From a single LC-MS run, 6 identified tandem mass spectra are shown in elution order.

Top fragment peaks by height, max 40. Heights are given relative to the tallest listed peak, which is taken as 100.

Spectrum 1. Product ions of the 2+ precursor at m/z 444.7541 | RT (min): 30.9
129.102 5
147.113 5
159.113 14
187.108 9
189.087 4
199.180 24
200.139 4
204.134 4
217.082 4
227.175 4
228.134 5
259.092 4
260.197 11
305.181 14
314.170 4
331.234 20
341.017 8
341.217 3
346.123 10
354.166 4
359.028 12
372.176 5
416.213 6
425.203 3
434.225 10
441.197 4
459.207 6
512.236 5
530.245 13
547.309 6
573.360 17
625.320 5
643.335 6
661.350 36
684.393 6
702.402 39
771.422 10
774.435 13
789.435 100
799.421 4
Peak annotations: 147.113 y1, 260.197 y2, 331.234 y3, 573.360 y5, 702.402 y6, 789.435 y7, 187.108 b2, 129.102 y1-H2O, 684.393 y6-H2O, 771.422 y7-H2O, 159.113 a2, 189.087 internal-SE-CO, 217.082 internal-SE, 259.092 internal-EE, 314.170 internal-EIA, 346.123 internal-SEE, 354.166 internal-EEI-H2O, 372.176 internal-EEI, 459.207 internal-SEEI
Assignment: VSEEIALK, 0.99
Protein: Serine--tRNA ligase (serS, P61083); Species: Staphylococcus aureus

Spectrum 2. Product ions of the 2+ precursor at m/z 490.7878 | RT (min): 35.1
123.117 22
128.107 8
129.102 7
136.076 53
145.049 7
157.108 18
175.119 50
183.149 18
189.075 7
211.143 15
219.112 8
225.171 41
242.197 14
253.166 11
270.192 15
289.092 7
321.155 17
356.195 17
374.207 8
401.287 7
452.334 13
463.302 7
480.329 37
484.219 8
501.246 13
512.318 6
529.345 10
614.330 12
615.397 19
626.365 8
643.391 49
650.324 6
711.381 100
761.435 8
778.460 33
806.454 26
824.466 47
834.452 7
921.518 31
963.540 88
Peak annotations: 175.119 y1, 501.246 y3, 614.330 y4, 711.381 y5, 356.195 y5 2+, 824.466 y6, 270.192 b2, 480.329 b4, 643.391 b5, 806.454 b6, 157.108 y1-H2O, 321.155 y2-NH3, 484.219 y3-NH3, 253.166 b2-NH3, 463.302 b4-NH3, 626.365 b5-NH3, 242.197 a2, 452.334 a4, 615.397 a5, 778.460 a6, 183.149 internal-LP-CO, 211.143 internal-LP, 374.207 internal-PLY, 136.076 Y immonium
Assignment: RLPLYYR, 0.99
Protein: Redox-sensing transcriptional repressor Rex (rex, P60385); Species: Staphylococcus aureus

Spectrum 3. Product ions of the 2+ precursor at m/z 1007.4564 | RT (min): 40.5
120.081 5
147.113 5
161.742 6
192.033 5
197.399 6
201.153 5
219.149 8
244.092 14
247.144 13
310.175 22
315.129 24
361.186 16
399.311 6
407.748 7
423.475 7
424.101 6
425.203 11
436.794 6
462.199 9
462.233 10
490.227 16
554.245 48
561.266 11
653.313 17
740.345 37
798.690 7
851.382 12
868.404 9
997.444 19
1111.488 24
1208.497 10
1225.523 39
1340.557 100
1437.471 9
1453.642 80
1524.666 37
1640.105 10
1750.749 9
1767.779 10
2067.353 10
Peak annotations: 147.113 y1, 310.175 y2, 425.203 y3, 554.245 y4, 653.313 y5, 740.345 y6, 868.404 y7, 997.444 y8, 1111.488 y9, 1225.523 y10, 1340.557 y11, 1453.642 y12, 1524.666 y13, 247.144 b2, 361.186 b3, 490.227 b4, 561.266 b5, 851.382 y7-NH3, 1208.497 y10-NH3, 1750.749 y15-NH3, 219.149 a2, 462.233 a4, 244.092 internal-NE, 315.129 internal-NEA, 120.081 F immonium
Assignment: FVNEALDNNEQSVEDYK, 0.99

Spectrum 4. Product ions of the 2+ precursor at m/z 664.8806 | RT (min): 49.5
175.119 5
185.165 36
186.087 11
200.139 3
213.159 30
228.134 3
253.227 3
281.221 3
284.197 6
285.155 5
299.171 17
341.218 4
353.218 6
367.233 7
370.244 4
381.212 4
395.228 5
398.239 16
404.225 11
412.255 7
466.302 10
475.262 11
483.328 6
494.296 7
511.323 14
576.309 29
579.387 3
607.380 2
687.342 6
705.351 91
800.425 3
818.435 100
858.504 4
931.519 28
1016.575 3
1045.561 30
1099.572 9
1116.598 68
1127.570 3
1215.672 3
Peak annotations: 175.119 y1, 404.225 y4, 475.262 y5, 576.309 y6, 705.351 y7, 818.435 y8, 931.519 y9, 1045.561 y10, 1116.598 y11, 1215.672 y12, 213.159 b2, 284.197 b3, 398.239 b4, 511.323 b5, 687.342 y7-H2O, 800.425 y8-H2O, 1099.572 y11-NH3, 381.212 b4-NH3, 494.296 b5-NH3, 607.380 b6-NH3, 185.165 a2, 370.244 a4, 483.328 a5, 186.087 internal-AN, 200.139 internal-NL-CO, 228.134 internal-NL, 285.155 internal-VAN, 299.171 internal-ANL, 341.218 internal-NLI, 412.255 internal-ANLI
Assignment: LVANLIETAGATR, 0.99
Protein: Ribose-phosphate pyrophosphokinase (prs, P65236); Species: Staphylococcus aureus

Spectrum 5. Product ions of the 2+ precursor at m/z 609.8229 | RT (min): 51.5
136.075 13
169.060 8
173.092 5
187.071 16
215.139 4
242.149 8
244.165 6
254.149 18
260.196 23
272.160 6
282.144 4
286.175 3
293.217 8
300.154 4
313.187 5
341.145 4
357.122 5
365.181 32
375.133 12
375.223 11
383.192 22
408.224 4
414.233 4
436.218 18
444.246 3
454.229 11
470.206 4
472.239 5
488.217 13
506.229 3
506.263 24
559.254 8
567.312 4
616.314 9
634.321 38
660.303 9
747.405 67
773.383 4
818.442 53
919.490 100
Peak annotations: 260.196 y2, 375.223 y3, 506.263 y4, 634.321 y5, 747.405 y6, 818.442 y7, 919.490 y8, 187.071 b2, 300.154 b3, 472.239 b5, 616.314 y5-H2O, 169.060 b2-H2O, 282.144 b3-H2O, 383.192 b4-H2O, 454.229 b5-H2O, 567.312 b6-H2O, 272.160 a3, 444.246 a5, 173.092 internal-TA, 215.139 internal-IT, 242.149 internal-IQ, 286.175 internal-ITA, 313.187 internal-AIQ, 375.133 internal-QMD, 414.233 internal-TAIQ, 488.217 internal-IQMD
Assignment: EGITAIQMDIK, 0.99
Protein: Polyribonucleotide nucleotidyltransferase (pnp, Q99UJ8); Species: Staphylococcus aureus

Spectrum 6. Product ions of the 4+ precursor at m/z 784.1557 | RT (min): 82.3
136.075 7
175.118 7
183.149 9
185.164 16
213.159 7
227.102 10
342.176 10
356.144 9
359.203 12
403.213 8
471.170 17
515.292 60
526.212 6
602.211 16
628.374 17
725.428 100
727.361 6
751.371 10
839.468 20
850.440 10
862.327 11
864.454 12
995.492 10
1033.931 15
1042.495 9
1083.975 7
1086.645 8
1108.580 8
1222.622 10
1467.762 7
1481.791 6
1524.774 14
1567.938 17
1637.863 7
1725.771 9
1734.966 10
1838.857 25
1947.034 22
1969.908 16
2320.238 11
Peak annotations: 175.118 y1, 359.203 y3, 515.292 y5, 628.374 y6, 725.428 y7, 839.468 y8, 1734.966 y16, 1947.034 y18, 2320.238 y21, 213.159 b2, 342.176 y3-NH3, 185.164 a2, 227.102 internal-PE, 356.144 internal-PEE, 471.170 internal-PEED, 602.211 internal-PEEDM, 136.075 Y immonium
Assignment: IVPEEDMPYLPDGRPIDIMLNPLGVPSR, 0.90
Protein: DNA-directed RNA polymerase subunit beta (rpoB, Q932F8); Species: Staphylococcus aureus

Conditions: This one is from Staphylococcus aureus. Sample conditions: extract: insoluble protein fraction, trypsin digest. enzyme=trypsin. Instrument for these spectra: Q Exactive.